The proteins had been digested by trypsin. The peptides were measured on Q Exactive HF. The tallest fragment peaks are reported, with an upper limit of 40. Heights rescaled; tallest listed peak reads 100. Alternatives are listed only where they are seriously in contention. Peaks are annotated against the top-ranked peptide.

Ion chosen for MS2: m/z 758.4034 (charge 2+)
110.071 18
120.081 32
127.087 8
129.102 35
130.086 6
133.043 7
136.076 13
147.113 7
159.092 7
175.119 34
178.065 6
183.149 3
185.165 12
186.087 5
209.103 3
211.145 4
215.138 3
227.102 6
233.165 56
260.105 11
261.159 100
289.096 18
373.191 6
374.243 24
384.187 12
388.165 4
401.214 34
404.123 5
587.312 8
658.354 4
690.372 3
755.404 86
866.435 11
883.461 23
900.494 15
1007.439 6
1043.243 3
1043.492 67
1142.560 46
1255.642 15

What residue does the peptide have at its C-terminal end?
The residue is arginine (R).

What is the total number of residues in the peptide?
13 amino acid residues.

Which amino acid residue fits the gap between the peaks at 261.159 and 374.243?
With a residue mass of 113.084, leucine or isoleucine (L/I) matches the gap of 113.084.

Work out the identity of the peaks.
175.119 y1 | 401.214 y3 | 587.312 y5 | 658.354 y6 | 755.404 y7 | 883.461 y8 | 1043.492 y9 | 1142.560 y10 | 1255.642 y11 | 261.159 b2 | 374.243 b3 | 384.187 y3-NH3 | 866.435 y8-NH3 | 233.165 a2 | 227.102 internal PE | 260.105 internal VC[Carbamidomethyl] | 289.096 internal C[Carbamidomethyl]Q | 373.191 internal IVC[Carbamidomethyl] | 388.165 internal VC[Carbamidomethyl]Q | 120.081 imm F | 133.043 imm C(cam)

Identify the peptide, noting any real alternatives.
LFIVC[Carbamidomethyl]QPASVPER
Probability correct: 99%
Not ruled out: none